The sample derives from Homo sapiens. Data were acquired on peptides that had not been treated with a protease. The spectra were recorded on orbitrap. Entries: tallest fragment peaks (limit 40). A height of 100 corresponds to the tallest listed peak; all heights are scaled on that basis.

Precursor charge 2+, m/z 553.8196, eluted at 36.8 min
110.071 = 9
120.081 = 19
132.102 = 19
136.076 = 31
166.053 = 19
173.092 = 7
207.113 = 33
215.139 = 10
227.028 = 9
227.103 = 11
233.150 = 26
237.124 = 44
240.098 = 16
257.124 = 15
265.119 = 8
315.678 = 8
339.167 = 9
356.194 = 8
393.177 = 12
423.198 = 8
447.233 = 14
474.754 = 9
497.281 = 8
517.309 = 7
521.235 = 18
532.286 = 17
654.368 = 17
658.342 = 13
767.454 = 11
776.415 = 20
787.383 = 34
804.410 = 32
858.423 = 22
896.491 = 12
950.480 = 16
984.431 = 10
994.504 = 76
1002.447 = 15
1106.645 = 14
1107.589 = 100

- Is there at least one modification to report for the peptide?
  No, there is none to report.

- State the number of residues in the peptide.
  Length: 9 residues.

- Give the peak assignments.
  y(2): 233.150
y(1): 132.102
y(5): 654.368
y(7): 896.491
y(6): 767.454
y(2)-18: 215.139
Imm-H: 110.071
y(8)(2+): 497.281
y(4): 517.309

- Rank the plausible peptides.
  LPELHQRTI
Estimated probability: 99%

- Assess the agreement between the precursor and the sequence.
  The computed m/z is 553.8195; the error is therefore +0.2 ppm.

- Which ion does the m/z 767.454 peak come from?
  Peak m/z 767.454 -> y(6): the last 6 residues (LHQRTI), charge 1+.

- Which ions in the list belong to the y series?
  y1, y2, y4, y5, y6, y7 and y8.